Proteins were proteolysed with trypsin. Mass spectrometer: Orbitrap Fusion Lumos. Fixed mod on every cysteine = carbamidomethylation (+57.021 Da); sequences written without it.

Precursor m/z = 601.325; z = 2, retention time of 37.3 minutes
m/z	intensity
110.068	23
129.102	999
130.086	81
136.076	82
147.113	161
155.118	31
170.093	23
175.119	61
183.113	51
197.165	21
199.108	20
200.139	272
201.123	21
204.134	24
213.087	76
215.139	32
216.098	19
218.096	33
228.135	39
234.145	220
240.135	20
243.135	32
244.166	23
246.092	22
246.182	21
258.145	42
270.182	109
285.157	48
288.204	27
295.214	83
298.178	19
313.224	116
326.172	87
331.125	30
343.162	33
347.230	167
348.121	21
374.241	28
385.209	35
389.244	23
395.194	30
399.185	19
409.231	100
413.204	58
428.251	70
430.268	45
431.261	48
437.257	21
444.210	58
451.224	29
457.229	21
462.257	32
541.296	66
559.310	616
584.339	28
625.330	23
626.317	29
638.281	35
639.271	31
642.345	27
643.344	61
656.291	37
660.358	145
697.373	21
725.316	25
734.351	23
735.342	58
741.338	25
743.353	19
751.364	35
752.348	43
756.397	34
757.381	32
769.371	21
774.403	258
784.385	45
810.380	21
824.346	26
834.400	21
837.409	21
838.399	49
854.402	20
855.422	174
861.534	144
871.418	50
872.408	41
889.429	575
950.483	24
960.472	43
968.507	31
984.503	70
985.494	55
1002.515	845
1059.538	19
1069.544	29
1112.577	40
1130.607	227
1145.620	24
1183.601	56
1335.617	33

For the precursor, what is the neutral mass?
1200.635 Da, calculated as (m/z − 1.00728) × 2.

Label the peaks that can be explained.
y1 147.11, y2 234.15, y3 347.23, y4 462.26, y5 559.31, y6 660.36, y7 774.40, y8 889.43, y9 1002.52, y10 1130.61, b2 200.14, b3 313.22, b4 428.25, b6 643.34, b8 855.42, b9 968.51, y1-H2O 129.10, y1-NH3 130.09, y5-H2O 541.30, y6-H2O 642.35, y7-H2O 756.40, y7-NH3 757.38, y8-H2O 871.42, y8-NH3 872.41, y9-H2O 984.50, y9-NH3 985.49, b2-NH3 183.11, b3-H2O 295.21, b6-H2O 625.33, b6-NH3 626.32, b8-H2O 837.41, b8-NH3 838.40, internal TP 199.11, internal LS 201.12, internal PD 213.09, internal NT 216.10, internal PDL 326.17, internal DNT 331.13, internal LDN 343.16, internal PDLS 413.20, internal LDNT 444.21

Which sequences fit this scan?
AKLDNTPDLSK, confident, 99%

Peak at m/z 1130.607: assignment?
Ion y10 is the peak at m/z 1130.607: the last 10 residues (KLDNTPDLSK), charge 1+.